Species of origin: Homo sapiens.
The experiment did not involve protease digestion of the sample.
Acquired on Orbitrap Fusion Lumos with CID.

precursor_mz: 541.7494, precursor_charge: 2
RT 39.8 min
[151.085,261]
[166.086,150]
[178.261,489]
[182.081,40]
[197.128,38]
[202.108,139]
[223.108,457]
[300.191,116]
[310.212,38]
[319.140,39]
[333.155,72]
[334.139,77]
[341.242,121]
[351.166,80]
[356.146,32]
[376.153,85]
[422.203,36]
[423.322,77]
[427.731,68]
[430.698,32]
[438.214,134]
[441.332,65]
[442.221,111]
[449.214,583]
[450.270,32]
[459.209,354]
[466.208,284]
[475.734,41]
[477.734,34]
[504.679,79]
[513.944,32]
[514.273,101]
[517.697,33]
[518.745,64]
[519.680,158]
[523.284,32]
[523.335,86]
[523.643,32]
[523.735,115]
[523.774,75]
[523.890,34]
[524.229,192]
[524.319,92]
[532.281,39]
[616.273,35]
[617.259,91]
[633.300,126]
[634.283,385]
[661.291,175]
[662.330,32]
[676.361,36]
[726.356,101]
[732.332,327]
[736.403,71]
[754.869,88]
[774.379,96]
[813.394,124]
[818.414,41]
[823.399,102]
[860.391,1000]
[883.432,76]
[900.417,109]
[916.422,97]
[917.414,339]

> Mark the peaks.
166.086 (y1 +F), 223.108 (y2 +G), 351.166 (y3 +Q), 422.203 (y4 +A), 634.283 (y6 +PD), 449.214 (b3 +REY), 661.291 (b5 +PD), 732.332 (b6 +A), 860.391 (b7 +Q), 430.698 (b7²⁺), 917.414 (b8 +G), 459.209 (b8²⁺), 333.155 (y3-H2O), 334.139 (y3-NH3), 616.273 (y6-H2O), 617.259 (y6-NH3), 633.300 (a5), 376.153 (YPD internal)

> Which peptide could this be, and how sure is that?
#1 REYPDAQGF, 99%

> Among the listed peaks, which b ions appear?
b3, b5, b6, b7 and b8.